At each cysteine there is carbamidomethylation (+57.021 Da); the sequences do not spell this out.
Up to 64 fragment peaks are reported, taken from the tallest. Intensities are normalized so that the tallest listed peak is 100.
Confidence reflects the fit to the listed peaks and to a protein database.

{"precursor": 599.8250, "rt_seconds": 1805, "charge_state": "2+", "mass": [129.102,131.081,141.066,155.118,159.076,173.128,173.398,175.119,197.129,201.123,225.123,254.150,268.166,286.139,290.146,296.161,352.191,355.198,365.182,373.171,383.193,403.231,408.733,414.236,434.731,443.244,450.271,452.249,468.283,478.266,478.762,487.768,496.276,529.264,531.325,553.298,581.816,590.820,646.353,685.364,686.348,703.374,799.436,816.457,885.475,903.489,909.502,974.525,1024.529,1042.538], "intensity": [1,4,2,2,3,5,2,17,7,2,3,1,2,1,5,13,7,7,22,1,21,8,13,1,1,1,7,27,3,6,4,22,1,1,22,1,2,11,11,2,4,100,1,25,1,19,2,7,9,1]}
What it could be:
1) (pyro)-QIASIGDKLDR [0.99]
Mods: cyclisation to pyroglutamate on the N-terminus
Theoretical neutral mass: 1197.6354 Da
Precursor mass error: +0.1 ppm
Explained intensity: 96%
Cleavages seen: 9 of 10
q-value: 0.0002
Protein's organism: Ferrimicrobium acidiphilum
Neutral mass: 1197.635 Da
Peak assignments: 175.119 y1 | 290.146 y2 | 403.231 y3 | 531.325 y4 | 646.353 y5 | 703.374 y6 | 352.191 y6++ | 816.457 y7 | 408.733 y7++ | 903.489 y8 | 452.249 y8++ | 974.525 y9 | 487.768 y9++ | 225.123 b2 | 296.161 b3 | 383.193 b4 | 496.276 b5 | 553.298 b6 | 909.502 b9 | 1024.529 b10 | 685.364 y6-H2O | 686.348 y6-NH3 | 799.436 y7-NH3 | 885.475 y8-H2O | 443.244 y8-H2O++ | 478.762 y9-H2O++ | 365.182 b4-H2O | 478.266 b5-H2O | 197.129 a2 | 268.166 a3 | 355.198 a4 | 468.283 a5 | 590.820 p-H2O++ | 131.081 internal AS-CO | 141.066 internal AS-H2O | 159.076 internal AS | 173.128 internal SI-CO | 201.123 internal SI | 286.139 internal IGD | 373.171 internal SIGD | 414.236 internal IGDK

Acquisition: In terms of species, the sample is from Ferrimicrobium acidiphilum DSM 19497. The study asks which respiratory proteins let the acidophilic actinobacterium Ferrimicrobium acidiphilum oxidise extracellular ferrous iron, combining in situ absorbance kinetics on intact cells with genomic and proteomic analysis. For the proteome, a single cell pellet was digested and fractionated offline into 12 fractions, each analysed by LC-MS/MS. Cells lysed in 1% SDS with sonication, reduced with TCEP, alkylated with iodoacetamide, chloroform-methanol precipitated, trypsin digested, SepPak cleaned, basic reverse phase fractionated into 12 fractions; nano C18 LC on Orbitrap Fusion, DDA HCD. Sample details: run type: fraction series; strain: DSM 19497; material: cells; fraction: basic reverse phase fraction 07. Enzymatic digestion was performed using trypsin. The instrument in this experiment was Orbitrap Fusion; ions were fragmented by HCD.